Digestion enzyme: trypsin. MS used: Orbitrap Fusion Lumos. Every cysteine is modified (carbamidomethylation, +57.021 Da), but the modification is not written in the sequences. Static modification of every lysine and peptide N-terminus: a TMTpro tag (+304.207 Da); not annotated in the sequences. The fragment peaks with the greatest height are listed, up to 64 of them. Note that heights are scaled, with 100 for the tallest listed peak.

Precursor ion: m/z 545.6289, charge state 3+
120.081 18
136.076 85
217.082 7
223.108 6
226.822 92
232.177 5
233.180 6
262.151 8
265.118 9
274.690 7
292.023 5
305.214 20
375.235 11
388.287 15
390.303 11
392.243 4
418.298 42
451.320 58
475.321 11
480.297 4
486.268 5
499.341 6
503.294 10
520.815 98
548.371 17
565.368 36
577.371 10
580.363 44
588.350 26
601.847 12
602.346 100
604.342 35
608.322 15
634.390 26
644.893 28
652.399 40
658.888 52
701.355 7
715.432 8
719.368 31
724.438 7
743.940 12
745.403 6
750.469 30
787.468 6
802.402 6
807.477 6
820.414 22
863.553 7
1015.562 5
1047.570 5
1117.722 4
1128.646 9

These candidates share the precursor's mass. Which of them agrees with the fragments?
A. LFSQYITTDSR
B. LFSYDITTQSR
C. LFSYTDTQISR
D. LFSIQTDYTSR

C. Tally of matched b and y ions: 4 for A, 5 for B, 9 for C and 4 for D.

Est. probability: 99%
Fragment ions: [(136.076, "imm(Y)"), (418.298, "b1"), (652.399, "b3"), (565.368, "b2"), (604.342, "y5"), (719.368, "y6"), (634.390, "b3-H2O"), (820.414, "y7"), (305.214, "whole tag"), (120.081, "imm(F)"), (375.235, "y3"), (390.303, "a1"), (503.294, "y4"), (262.151, "y2"), (701.355, "y6-H2O"), (802.402, "y7-H2O"), (486.268, "y4-NH3")]